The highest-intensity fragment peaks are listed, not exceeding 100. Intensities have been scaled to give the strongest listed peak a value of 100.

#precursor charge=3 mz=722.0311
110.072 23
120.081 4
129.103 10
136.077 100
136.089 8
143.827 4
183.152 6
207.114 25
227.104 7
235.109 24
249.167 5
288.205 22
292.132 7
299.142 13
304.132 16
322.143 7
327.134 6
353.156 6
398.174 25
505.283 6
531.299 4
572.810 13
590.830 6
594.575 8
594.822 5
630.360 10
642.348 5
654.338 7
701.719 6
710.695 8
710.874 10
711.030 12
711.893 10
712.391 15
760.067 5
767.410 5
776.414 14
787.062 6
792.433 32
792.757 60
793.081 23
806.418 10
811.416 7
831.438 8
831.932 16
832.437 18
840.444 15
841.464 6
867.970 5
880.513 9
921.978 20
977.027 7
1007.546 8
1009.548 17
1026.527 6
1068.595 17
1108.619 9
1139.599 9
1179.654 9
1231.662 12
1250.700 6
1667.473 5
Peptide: ASYYQETAAAVEHLVQDLR - secure
Modifications: none; Molecular formula: C95H146N26O32; Monoisotopic mass: 2163.0596 Da; Precursor mass error: +5.5 ppm; Matched intensity: 48%; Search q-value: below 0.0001; Protein match: Leucine-binding protein domain-containing protein (C3Y92_09270, A0A4P6HQ90); Order taken from the database: A1-Y3, T7-A8, H13-L14, V15-D17, L18-R19
Fragment annotation: y2 at 288.205, y5 at 630.360, y7 at 880.513, y8 at 1009.548, y8^2 at 505.283, y9 at 1108.619, y10 at 1179.654, y11 at 1250.700, y13^2 at 711.893, y14^2 at 776.414, y15^2 at 840.444, y16^2 at 921.978, b3 at 322.143, y14-H2O^2 at 767.410, y15-H2O^2 at 831.438, y15-NH3^2 at 831.932, b3-H2O at 304.132, internal-YQ at 292.132, internal-YY-CO at 299.142, internal-YY at 327.134, immonium H at 110.072, immonium Y at 136.077, y13^2 13C at 712.391, y15-NH3^2 13C at 832.437
Probable second peptide in the scan: AYYLPPEVDLIATAHYLEALHMQVK/4 at m/z 722.13, with b2 at 235.109, b3 at 398.174, y5 at 642.348, y9 at 1068.595, y10 at 1231.662

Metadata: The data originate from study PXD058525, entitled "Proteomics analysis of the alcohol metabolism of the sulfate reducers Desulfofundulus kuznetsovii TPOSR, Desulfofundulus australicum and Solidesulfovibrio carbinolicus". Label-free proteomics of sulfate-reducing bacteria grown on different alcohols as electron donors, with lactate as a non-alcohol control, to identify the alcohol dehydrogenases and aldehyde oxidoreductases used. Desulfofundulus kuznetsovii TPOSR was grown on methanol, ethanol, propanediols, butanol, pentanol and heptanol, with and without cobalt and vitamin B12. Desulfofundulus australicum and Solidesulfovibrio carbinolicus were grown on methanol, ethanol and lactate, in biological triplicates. Sample details: material: cells; genotype: wild type; treatment: electron donor: methanol; dose: 20 mM; medium: sulfate basal medium with cobalt and vitamin B12; time: mid-exponential phase. Digested with trypsin. Mass spectrometer: Orbitrap Exploris 480. Fragmentation method: HCD.